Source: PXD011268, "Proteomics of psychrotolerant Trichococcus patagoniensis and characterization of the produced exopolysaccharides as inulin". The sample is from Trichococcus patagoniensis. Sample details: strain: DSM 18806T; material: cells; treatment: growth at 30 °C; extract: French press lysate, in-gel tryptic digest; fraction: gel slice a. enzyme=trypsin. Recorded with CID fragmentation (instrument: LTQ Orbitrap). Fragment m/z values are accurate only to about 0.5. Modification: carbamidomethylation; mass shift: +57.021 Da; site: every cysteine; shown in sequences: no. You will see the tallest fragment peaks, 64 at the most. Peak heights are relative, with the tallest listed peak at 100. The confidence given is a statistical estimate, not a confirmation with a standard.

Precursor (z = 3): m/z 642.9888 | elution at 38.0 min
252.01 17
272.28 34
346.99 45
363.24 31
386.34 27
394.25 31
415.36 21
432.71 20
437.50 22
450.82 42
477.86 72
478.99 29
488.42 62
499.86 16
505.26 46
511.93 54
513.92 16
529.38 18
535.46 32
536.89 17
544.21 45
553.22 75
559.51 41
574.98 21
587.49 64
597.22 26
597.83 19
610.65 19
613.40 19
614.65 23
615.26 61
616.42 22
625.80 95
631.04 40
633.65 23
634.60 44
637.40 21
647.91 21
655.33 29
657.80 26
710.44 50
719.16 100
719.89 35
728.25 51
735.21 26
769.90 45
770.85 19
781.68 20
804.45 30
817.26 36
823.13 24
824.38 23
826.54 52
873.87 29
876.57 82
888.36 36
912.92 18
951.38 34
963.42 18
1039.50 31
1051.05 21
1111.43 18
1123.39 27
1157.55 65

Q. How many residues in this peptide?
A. 15 residues.

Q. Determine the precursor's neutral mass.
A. (m/z − 1.00728) × 3 = 1925.945 Da.

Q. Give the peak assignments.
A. 804.45 is y6 | 951.38 is b7 | 511.93 is b8++ | 1123.39 is b9 | 655.33 is b10++ | 719.16 is b11++ | 769.90 is b12++ | 826.54 is b13++ | 553.22 is y9++ or b9-H2O++

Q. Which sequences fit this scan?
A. RTYESWQATWQTITR 99%

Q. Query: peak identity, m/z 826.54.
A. Peak at m/z 826.54, assigned b13++: the first 13 residues (RTYESWQATWQTI), charge 2+.

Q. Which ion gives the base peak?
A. At m/z 719.16 the ion is b11++, which denotes the first 11 residues (RTYESWQATWQ), charge 2+.